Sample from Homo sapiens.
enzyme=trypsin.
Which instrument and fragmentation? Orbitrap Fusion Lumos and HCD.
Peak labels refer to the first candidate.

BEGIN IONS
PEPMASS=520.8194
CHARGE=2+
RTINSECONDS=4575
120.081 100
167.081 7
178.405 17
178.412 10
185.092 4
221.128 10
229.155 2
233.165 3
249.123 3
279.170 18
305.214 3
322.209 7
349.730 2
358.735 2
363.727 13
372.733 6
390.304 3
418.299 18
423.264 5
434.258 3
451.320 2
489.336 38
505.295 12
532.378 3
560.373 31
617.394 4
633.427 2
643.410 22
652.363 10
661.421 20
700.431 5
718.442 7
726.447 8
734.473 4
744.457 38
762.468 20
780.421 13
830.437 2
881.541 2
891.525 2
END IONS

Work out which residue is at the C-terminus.
The residue is leucine or isoleucine (L/I).

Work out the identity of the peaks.
279.170 y2 +FI; 418.299 b1 +(tmtpro)-L; 489.336 b2 +A; 560.373 b3 +A; 661.421 b4 +T; 762.468 b5 +T; 643.410 b4-18; 744.457 b5-18; 891.525 b6-18; 390.304 a1; 532.378 a3; 633.427 a4; 734.473 a5; 221.128 int TF-28; 249.123 int TF; 120.081 F immonium; 305.214 cleaved tag

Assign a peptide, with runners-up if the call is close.
(tmtpro)-LAATTFI
Confidence: very likely, 95%

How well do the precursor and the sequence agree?
Theoretical m/z 520.8192; mass error +0.4 ppm.

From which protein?
Phosphopentomutase (PGM2, Q96G03), residues 123 to 129.

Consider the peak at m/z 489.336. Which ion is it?
m/z 489.336, ion b2, the first 2 residues (LA), charge 1+.